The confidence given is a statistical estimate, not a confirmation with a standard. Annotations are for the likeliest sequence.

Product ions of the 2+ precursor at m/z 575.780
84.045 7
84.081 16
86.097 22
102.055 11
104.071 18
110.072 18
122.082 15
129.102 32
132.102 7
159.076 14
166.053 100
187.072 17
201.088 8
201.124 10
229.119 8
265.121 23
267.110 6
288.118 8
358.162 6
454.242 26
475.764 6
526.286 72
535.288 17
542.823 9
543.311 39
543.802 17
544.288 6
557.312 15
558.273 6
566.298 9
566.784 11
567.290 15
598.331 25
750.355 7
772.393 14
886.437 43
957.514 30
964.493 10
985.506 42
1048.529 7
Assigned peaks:
- 166.053: y1 +M(ox)
- 265.121: y2 +V
- 750.355: y6
- 964.493: y8 +TI
- 187.072: b2 +GE
- 288.118: b3 +T
- 772.393: b7
- 886.437: b8 +N
- 985.506: b9 +V
- 201.124: y2-64
- 159.076: a2
- 957.514: a9
- 84.045: Imm-E-18
- 86.097: Imm-L/I
- 102.055: Imm-E
Hits: {"GETIRSQNVM(ox)": "secure"}
Modified residues: oxidation on M10
Cleavages seen: 6 of 9
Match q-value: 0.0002
Protein's organism: Homo sapiens
Stretches of unproven order: G1-E2, R5-Q7

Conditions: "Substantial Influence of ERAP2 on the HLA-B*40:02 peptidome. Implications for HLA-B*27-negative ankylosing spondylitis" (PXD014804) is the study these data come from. Organism: Homo sapiens. Proteolytic digestion was not part of the sample preparation. Acquisition: HCD on Q Exactive.